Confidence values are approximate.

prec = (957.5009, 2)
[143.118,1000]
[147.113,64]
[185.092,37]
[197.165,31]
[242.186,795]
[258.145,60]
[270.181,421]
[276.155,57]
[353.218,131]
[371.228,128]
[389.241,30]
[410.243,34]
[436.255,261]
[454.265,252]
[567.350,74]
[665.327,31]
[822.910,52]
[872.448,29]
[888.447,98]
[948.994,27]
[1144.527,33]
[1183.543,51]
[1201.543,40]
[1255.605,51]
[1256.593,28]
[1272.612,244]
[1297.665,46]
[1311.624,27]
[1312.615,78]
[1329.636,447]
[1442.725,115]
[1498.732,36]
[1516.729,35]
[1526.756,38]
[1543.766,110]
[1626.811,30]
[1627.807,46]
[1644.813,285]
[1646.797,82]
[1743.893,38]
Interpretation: [Carbamidomethyl]-IVTTLGPATDRDNNLEK
Probability: 0.85
Other candidates: other - 0.15
Formula: C80H136N24O30
Precursor error: +1.0 ppm
Share of listed intensity explained: 88%
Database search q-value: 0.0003
Protein: Pyruvate kinase II (pykA, P21599)
Protein positions: 10-26
Measured neutral mass: 1912.987 Da
Residues whose order the peaks leave open: P7-D10, R11-D12
Peak annotations:
a1 143.118
a2 242.186
y12 1329.636
b2 270.181
y15 1644.813
b4-H2O 454.265
y11 1272.612
b3-H2O 353.218
b3 371.228
y13 1442.725
y14 1543.766
y7 888.447
y12-NH3 1312.615
b5-H2O 567.350
y1 147.113
y2-H2O 258.145
y2 276.155
y15++ 822.910
y11-NH3 1255.605
b12 1297.665
y15-NH3 1627.807
y16 1743.893
y14-NH3 1526.756
y12++ 665.327
y3 389.241
y15-H2O 1626.811
y16++ 872.448
y12-H2O 1311.624
precursor-NH3++ 948.994

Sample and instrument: Sampled organism(s): Escherichia coli. The protease used was trypsin. Acquired on Q Exactive with HCD.